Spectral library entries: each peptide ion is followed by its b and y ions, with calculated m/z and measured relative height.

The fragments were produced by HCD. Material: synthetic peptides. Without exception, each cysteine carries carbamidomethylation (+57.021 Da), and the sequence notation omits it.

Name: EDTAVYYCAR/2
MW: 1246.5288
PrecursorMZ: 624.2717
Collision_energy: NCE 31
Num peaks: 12
175.119 13 y1
245.077 12 b2
246.156 5 y2
346.124 10 b3
406.187 11 y3
417.162 10 b4
516.230 3 b5
569.250 34 y4
732.313 100 y5
831.382 44 y6
902.419 18 y7
1003.467 11 y8

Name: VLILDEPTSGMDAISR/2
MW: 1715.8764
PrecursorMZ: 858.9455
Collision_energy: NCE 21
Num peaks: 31
175.119 2 y1
213.160 23 b2
262.151 14 y2
326.244 39 b3
375.235 4 y3
439.328 18 b4
446.272 3 y4
517.750 3 y10^2
554.355 18 b5
561.299 5 y5
582.272 2 y11^2
683.397 46 b6
692.340 2 y6
696.327 18 y13^2
749.361 11 y7
752.869 42 y14^2
780.450 2 b7
809.411 4 y15^2
836.393 7 y8
881.498 3 b8
937.441 5 y9
968.530 4 b9
1034.494 100 y10
1156.592 3 b11
1163.536 21 y11
1271.619 1 b12
1278.563 33 y12
1342.656 2 b13
1391.647 16 y13
1455.740 4 b14
1504.731 2 y14

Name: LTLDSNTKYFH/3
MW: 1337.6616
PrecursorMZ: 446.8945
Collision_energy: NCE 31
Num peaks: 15
156.077 100 y1
215.139 25 b2
303.145 11 y2
348.179 1 y5^2
405.201 4 y6^2
448.717 27 y7^2
466.208 13 y3
506.230 36 y8^2
562.772 29 y9^2
594.303 9 y4
613.296 18 y10^2
695.351 9 y5
809.394 5 y6
896.426 11 y7
1011.453 17 y8

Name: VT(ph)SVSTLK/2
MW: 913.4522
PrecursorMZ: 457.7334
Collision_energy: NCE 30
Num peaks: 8
147.113 34 y1
260.197 20 y2
281.090 11 b2
361.245 18 y3
448.277 64 y4
547.345 40 y5
634.377 100 y6
815.391 11 y7

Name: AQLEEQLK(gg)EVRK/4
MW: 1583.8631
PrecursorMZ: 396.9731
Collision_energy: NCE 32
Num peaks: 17
147.113 15 y1
200.103 100 b2
201.645 7 y3^2
266.166 2 y4^2
303.214 32 y2
313.187 28 b3
387.235 43 y5^2
402.282 50 y3
443.777 61 y6^2
480.260 4 b11^3
507.806 8 y7^2
531.325 97 y4
572.328 20 y8^2
636.849 20 y9^2
773.463 40 y5
886.547 16 y6
1014.605 3 y7

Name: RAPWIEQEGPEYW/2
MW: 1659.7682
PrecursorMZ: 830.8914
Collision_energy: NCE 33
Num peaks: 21
205.097 63 y1
228.146 33 b2
325.198 3 b3
368.160 74 y2
377.206 3 b6^2
505.756 4 b8^2
511.278 32 b4
534.267 7 b9^2
582.793 2 b10^2
594.256 12 y4
624.362 56 b5
647.315 2 b11^2
651.277 7 y5
753.404 50 b6
780.320 2 y6
881.463 33 b7
1010.505 59 b8
1067.527 80 b9
1164.580 3 b10
1293.622 100 b11
1456.686 15 b12

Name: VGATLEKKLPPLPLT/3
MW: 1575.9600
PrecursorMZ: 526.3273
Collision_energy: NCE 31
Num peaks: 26
120.066 44 y1
157.097 19 b2
228.134 9 b3
233.150 7 y2
329.182 7 b4
330.202 35 y3
442.266 5 b5
470.795 5 b9^2
519.321 9 b10^2
567.848 19 b11^2
568.358 10 y10^2
571.309 3 b6
624.390 100 b12^2
624.900 65 y11^2
637.392 12 y6
672.916 22 b13^2
675.424 2 y12^2
699.404 1 b7
710.942 4 y13^2
729.458 16 b14^2
739.453 20 y14^2
827.499 2 b8
878.571 1 y8
940.583 4 b9
1006.666 1 y9
1037.635 2 b10

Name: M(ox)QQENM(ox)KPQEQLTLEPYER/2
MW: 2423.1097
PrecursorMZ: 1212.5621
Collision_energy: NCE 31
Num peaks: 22
175.119 15 y1
276.101 9 b2
404.160 8 b3
533.202 8 b4
564.278 80 y4
647.245 5 b5
693.320 26 y5
794.281 7 b6
806.404 14 y6
815.925 3 y13^2
889.443 4 y14^2
907.452 22 y7
922.376 4 b7
946.465 3 y15^2
1020.536 13 y8
1075.015 7 y17^2
1148.595 84 y9
1277.637 7 y10
1405.696 4 y11
1502.749 100 y12
1630.844 14 y13
1891.922 4 y15